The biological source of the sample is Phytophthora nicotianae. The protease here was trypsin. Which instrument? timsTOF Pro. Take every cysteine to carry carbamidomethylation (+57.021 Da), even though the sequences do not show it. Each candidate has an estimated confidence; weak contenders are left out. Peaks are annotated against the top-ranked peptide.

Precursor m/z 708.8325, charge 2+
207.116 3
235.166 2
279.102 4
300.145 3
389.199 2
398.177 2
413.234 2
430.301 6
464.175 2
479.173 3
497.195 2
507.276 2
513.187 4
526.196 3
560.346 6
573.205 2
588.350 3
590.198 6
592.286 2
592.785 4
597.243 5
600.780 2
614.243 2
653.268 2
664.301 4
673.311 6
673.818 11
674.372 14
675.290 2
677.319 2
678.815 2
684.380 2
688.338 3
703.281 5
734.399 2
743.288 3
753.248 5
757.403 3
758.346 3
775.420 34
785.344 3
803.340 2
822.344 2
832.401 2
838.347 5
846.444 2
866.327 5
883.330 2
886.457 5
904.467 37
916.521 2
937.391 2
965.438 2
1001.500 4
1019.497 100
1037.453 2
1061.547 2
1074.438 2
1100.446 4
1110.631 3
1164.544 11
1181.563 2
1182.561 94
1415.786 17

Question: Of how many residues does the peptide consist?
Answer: 12 residues long.

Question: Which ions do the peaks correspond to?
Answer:
y_4: 430.30
y_6 +DE: 674.37
y_7 +T: 775.42
y_8 +E: 904.47
y_9 +N[+0.9840]: 1019.50
y_10 +Y: 1182.56
y_11++ +Y: 673.31
b_3 +AYY: 398.18
b_6 +N[+0.9840]ET: 743.29
b_9 +DEI: 1100.45
y_7-H2O: 757.40
y_8-H2O: 886.46
y_10-H2O: 1164.54
y_11-H2O++: 664.30
a_2: 207.12

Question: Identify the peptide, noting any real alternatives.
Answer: {"AYYN[+0.9840]ETDEIVAK": "99%"}